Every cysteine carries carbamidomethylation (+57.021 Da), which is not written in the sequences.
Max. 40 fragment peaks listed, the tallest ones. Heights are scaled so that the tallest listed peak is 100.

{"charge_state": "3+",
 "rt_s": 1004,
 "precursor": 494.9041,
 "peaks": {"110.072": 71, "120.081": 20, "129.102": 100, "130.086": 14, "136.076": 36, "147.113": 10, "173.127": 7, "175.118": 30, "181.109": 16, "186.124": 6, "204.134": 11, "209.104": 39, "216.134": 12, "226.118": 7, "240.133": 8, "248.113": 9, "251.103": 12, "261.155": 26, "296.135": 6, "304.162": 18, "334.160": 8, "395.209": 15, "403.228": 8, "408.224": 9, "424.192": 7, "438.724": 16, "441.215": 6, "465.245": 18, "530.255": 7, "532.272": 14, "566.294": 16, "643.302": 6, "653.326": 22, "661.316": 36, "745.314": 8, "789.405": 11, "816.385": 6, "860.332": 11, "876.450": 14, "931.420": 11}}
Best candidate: HASQKDYSTGFGGK
Probability: 99%
Chemical formula: C64H95N19O22 | Monoisotopic mass: 1481.6899 Da | Precursor mass error: +0.4 ppm | Source protein: SH3 domain-containing protein (DPMN_053026, A0A9D4CMY5) | Order taken from the database: H1-A2
Fragment matches: y1+ (147.113) | y2+ (204.134) | y3+ (261.155) | y4+ (408.224) | y5+ (465.245) | y6+ (566.294) | y7+ (653.326) | y8+ (816.385) | y9+ (931.420) | y10++ (530.255) | b2+ (209.104) | b3+ (296.135) | b4+ (424.192) | b6++ (334.160) | y1-H2O+ (129.102) | y1-NH3+ (130.086) | y2-H2O+ (186.124) | a2+ (181.109) | internal YS (251.103) | imm(H) (110.072) | imm(F) (120.081) | imm(Y) (136.076)

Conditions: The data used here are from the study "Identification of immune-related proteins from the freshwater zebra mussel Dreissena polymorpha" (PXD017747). The sample analysed here came from Dreissena polymorpha. enzyme=trypsin. Measurements were performed with Q Exactive HF as the instrument.